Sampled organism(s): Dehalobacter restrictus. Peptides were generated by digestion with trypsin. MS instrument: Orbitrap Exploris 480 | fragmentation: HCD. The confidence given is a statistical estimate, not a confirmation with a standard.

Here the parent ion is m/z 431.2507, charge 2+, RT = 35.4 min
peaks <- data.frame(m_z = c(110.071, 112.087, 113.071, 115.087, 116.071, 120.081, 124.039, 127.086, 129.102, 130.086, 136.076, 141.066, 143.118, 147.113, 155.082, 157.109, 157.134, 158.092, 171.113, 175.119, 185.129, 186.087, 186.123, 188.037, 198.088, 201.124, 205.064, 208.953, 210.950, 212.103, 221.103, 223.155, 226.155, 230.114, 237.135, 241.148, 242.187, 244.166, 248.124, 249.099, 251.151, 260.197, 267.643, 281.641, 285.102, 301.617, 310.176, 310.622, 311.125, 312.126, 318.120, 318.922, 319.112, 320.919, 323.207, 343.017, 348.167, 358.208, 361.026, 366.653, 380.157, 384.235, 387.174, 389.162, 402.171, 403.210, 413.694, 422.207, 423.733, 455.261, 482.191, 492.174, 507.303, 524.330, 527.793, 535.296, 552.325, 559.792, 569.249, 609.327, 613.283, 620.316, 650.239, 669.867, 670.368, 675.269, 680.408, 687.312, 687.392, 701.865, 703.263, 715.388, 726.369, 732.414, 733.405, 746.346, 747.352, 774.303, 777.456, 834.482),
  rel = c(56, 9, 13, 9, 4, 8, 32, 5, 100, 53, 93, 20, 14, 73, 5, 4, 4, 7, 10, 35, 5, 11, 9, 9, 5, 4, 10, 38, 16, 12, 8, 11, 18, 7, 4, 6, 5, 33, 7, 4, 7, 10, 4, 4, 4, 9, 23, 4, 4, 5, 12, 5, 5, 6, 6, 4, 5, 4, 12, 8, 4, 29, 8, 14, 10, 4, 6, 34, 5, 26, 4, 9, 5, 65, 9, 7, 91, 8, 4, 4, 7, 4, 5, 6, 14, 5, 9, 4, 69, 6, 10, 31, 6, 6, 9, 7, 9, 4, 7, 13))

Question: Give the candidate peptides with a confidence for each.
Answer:
1. RGIGPAYK: confident, 98%

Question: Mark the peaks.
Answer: 112.087: immonium R-NH3, 129.102: y(1)-H2O, 130.086: y(1)-NH3, 136.076: immonium Y, 147.113: y(1), 241.148: b(5)^2, 310.176: y(2), 384.235: b(4), 524.330: a(6), 552.325: b(6), 687.392: a(7), 715.388: b(7)

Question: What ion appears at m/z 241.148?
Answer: m/z 241.148 represents b(5)^2, namely the first 5 residues (RGIGP), charge 2+.

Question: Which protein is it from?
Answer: Adenylosuccinate synthetase (purA, A0A857DMI8), residues 130 to 137.

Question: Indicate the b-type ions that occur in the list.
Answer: b4, b5, b6 and b7.